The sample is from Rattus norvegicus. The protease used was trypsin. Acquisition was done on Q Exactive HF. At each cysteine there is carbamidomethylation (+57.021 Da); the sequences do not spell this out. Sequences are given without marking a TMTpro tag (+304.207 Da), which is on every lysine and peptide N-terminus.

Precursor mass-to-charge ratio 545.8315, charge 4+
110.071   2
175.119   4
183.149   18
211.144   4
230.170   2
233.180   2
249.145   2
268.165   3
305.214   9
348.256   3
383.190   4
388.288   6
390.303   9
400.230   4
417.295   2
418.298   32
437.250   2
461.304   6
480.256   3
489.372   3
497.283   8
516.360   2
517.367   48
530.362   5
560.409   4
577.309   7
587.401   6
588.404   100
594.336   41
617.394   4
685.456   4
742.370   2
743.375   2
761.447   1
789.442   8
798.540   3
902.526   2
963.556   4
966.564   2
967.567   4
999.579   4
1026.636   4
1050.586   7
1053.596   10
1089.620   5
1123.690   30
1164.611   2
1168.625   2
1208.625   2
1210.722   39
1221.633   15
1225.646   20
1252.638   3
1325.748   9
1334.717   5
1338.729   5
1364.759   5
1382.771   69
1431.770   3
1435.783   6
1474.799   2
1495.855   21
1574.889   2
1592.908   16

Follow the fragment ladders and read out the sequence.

The precursor ion (m/z 545.8315, charge 4+) has a neutral mass of 2179.297 Da.

y series, C-terminal end first, starting from the mass of water plus a proton (19.018):
y1 175.119: +156.101 = R
y3 400.230: +225.111 = a gap (could be P + Q, in either order)
y4 497.283: +97.053 = P
y5 594.336: +97.053 = P
y6 1026.636: +432.300 = K(+304.21)
y7 1123.690: +97.054 = P
y8 1210.722: +87.032 = S
y9 1325.748: +115.026 = D
y10 1382.771: +57.023 = G
y11 1495.855: +113.084 = L/I
y12 1592.908: +97.053 = P
MH+ minus the last y ion: 587.40 = a gap of unknown composition

The b series goes from the N-terminus, and its starting value is a proton (1.007):
b1 418.298: +417.291 = L/I with the terminal +304.21
b2 517.367: +99.069 = V
b3 588.404: +71.037 = A
b4 685.456: +97.052 = P
b5 798.540: +113.084 = L/I

These singly charged ions give only part of the sequence: LVAPLGDSPKPP{225.111}R. L is written for L/I.

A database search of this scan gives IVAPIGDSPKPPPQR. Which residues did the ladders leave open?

PQ weighs 225.111, for the gap of 225.111.
The peptide's calculated mass is 2179.297 Da.

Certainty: 0.99
Ions assigned:
175.119: y1
400.230: y3
497.283: y4
249.145: y4 2+
594.336: y5
1026.636: y6
1123.690: y7
1210.722: y8
1325.748: y9
1382.771: y10
1495.855: y11
1592.908: y12
418.298: b1
517.367: b2
588.404: b3
685.456: b4
798.540: b5
480.256: y4-NH3
577.309: y5-NH3
1364.759: y10-H2O
1574.889: y12-H2O
390.303: a1
489.372: a2
560.409: a3
183.149: int(PI-CO)
211.144: int(PI)
268.165: int(VAP)
383.190: int(PIGD)
530.362: int(PK)
617.394: int(SPK)
305.214: whole tag